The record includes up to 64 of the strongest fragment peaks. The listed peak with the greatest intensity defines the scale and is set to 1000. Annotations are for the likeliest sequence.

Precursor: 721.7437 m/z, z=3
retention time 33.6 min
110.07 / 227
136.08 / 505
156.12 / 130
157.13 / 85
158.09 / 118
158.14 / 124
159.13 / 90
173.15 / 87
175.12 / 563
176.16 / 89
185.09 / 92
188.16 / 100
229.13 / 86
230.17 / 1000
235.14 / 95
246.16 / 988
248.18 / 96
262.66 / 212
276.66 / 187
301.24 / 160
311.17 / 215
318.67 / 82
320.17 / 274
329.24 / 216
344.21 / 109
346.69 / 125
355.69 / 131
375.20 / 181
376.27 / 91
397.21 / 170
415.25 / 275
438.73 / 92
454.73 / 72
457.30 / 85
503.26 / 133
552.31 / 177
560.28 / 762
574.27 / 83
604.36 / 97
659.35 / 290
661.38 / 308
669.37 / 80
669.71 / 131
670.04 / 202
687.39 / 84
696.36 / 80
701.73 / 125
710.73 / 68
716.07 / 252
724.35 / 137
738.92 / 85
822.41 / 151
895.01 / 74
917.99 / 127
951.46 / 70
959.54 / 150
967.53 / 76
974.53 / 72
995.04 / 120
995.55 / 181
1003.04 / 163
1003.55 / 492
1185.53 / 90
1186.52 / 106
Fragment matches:
- 175.12: y1 +R
- 246.16: y2 +A
- 375.20: y3 +E
- 738.92: y8++
- 917.99: y11++ +QTE
- 329.24: b1 +[+229.1629]-V
- 457.30: b2 +Q
- 687.39: b4 +TE
- 895.01: b9++
- 959.54: b10++ +E
- 158.09: y1-NH3
- 229.13: y2-NH3
- 669.37: b4-H2O
- 301.24: a1
- 716.07: parent-NH3+++
- 230.17: tag ion
Top candidate: [+229.1629]-VQTEK[+229.1629]EEK[+229.1629]EEAR
Probability correct: 99%
Molecular formula: C84[13C]12H162N21[15N]3O31
Calculated mass: 2162.2151 Da
Backbone bonds with an ion: 6 of 11
From protein: Pre-mRNA-processing factor 40 homolog A (Prpf40a, Q9R1C7)
Organism: Mus musculus
Neutral mass: 2162.209 Da
Stretches of unproven order: T3-E4, K5-E9

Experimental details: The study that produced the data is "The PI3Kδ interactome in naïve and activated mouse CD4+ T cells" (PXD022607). Sample from Mus musculus. Cleavage enzyme: trypsin. Spectra were recorded on Q Exactive Plus using HCD fragmentation.